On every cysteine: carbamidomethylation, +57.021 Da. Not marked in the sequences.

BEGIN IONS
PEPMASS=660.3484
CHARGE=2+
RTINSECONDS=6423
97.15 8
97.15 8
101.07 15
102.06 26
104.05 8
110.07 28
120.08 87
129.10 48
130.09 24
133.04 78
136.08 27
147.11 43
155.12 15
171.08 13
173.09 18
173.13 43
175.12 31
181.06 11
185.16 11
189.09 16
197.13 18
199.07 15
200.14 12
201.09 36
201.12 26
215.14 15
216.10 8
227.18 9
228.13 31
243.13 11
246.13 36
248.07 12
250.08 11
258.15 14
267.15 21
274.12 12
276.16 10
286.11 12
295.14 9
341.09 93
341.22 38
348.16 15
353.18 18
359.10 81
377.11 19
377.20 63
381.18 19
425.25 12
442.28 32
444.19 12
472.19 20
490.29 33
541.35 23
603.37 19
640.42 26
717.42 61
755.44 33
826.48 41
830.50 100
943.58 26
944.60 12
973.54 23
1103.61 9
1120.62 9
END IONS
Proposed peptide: ESCILNLLTEK
Confidence: 99%
Formula: C56H98N14O20S | Calculated monoisotopic mass: 1318.6803 Da | Bonds covered: 9 of 10 | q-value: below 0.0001 | From protein: Nitric oxide-associated protein 1 (Noa1, Q9JJG9) | Residues: 504-514 | Measured neutral mass: 1318.682 Da
Fragment matches: {"102.06": "a1", "129.10": "y1-18", "130.09": "y1-17", "133.04": "immonium C(cam)", "147.11": "y1", "189.09": "a2", "199.07": "b2-18", "258.15": "y2-18", "276.16": "y2", "341.22": "int. ILN", "359.10": "b3-18", "377.11": "b3", "377.20": "y3", "472.19": "b4-18", "490.29": "y4", "603.37": "y5", "717.42": "y6", "830.50": "y7", "943.58": "y8", "1103.61": "y9"}

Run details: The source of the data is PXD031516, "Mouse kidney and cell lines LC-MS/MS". The sample comes from Mus musculus. Sample conditions: genotype: wild type. Peptides were generated by digestion with trypsin. Fragmentation was done with HCD.